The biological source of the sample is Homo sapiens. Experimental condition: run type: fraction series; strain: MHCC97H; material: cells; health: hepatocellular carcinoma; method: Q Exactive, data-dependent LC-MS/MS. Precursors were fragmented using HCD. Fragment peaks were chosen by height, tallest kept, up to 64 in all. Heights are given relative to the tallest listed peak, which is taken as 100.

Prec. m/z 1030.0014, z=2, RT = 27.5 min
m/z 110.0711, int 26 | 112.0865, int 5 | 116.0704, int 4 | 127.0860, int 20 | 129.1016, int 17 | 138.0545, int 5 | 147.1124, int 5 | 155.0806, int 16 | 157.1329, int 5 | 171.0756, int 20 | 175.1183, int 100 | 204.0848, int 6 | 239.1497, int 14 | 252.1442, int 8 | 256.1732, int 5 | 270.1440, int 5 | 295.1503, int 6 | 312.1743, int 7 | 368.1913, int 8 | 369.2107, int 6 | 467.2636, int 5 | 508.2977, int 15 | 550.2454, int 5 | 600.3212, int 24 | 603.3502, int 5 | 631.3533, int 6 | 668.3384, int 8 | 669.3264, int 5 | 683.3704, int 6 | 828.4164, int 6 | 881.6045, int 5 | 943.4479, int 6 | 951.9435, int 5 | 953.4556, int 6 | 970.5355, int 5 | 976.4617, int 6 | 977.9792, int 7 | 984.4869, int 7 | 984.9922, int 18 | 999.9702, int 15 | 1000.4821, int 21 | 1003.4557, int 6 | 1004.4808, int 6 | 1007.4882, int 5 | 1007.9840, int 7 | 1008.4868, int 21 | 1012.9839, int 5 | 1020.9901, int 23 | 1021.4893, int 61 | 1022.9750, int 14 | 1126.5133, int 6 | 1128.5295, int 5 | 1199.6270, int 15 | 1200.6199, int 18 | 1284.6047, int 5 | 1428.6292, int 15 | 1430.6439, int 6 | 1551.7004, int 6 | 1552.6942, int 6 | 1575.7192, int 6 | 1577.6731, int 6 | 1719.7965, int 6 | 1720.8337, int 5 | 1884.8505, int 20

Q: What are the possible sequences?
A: VREVFGSGTAC[+57.0215]QVC[+57.0215]PVHR, 99%

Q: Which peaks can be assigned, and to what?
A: {"175.1183": "y1", "312.1743": "y2", "508.2977": "y4", "668.3384": "y5", "1126.5133": "y9", "1284.6047": "y11", "1428.6292": "y13", "1575.7192": "y14", "256.1732": "b2", "631.3533": "b5", "1551.7004": "b14", "1884.8505": "b17", "295.1503": "y2-NH3", "239.1497": "b2-NH3", "368.1913": "b3-NH3", "467.2636": "b4-NH3", "1020.9901": "precursor-H2O²⁺", "1021.4893": "precursor-NH3²⁺", "110.0711": "imm H", "112.0865": "imm R-NH3", "1552.6942": "b14 isotope"}

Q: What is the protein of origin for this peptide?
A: Branched-chain-amino-acid aminotransferase, mitochondrial (BCAT2, O15382), residues 332 to 349.

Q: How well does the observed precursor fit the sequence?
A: The deviation from the calculated m/z of 1030.0017 is -0.2 ppm.

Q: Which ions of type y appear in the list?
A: y1, y2, y4, y5, y9, y11, y13 and y14.